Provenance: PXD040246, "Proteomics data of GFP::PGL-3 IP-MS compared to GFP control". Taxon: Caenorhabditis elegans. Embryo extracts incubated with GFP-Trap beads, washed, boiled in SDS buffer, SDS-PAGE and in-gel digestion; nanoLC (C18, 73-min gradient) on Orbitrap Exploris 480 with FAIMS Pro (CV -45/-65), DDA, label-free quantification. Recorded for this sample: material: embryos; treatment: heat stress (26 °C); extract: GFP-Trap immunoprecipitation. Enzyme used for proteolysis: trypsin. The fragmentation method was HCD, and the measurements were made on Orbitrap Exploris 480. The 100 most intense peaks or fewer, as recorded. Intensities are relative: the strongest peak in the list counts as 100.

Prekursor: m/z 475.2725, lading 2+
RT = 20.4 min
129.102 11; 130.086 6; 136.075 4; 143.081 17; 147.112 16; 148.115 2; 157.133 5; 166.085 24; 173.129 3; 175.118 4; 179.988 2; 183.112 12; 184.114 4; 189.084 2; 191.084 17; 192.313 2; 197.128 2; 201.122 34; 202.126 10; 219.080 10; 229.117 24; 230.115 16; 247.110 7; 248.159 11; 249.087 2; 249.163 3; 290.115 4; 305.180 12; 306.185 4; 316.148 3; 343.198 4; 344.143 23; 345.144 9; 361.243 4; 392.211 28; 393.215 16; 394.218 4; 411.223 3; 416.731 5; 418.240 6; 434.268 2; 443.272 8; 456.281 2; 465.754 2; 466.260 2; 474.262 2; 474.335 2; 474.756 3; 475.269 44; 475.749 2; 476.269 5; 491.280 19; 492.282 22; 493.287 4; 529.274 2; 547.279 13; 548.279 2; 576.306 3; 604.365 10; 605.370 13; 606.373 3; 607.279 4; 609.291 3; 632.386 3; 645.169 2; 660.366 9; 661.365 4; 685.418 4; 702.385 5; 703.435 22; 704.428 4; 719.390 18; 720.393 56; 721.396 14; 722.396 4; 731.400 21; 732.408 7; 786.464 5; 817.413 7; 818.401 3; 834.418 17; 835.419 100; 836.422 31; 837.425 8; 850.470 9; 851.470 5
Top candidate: VM(+15.99)TQILTK
Certainty: fairly confident
Close rivals: nothing close
Elemental formula: C41H76N10O13S; Theoretical neutral mass: 948.5314 Da; Precursor error: -1.0 ppm; Share of listed intensity explained: 20%; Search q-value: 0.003; Protein match: Piwi-like protein ergo-1 (ergo-1, O61931); Location: 426-433; Protein's organism: Caenorhabditis elegans
Explained peaks: 129.10 y1-H2O, 130.09 y1-NH3, 147.11 y1, 148.12 y1 M+1, 183.11 b2-CH4SO, 184.11 b2-CH4SO M+1, 247.11 b2, 248.16 y2, 249.16 y2 M+1, 361.24 y3, 416.73 y7-H2O^2+, 443.27 precursor-CH4SO^2+, 466.26 precursor-H2O^2+, 475.27 precursor^2+, 685.42 y6-H2O, 702.39 b6, 703.44 y6, 850.47 y7, 851.47 y7 M+1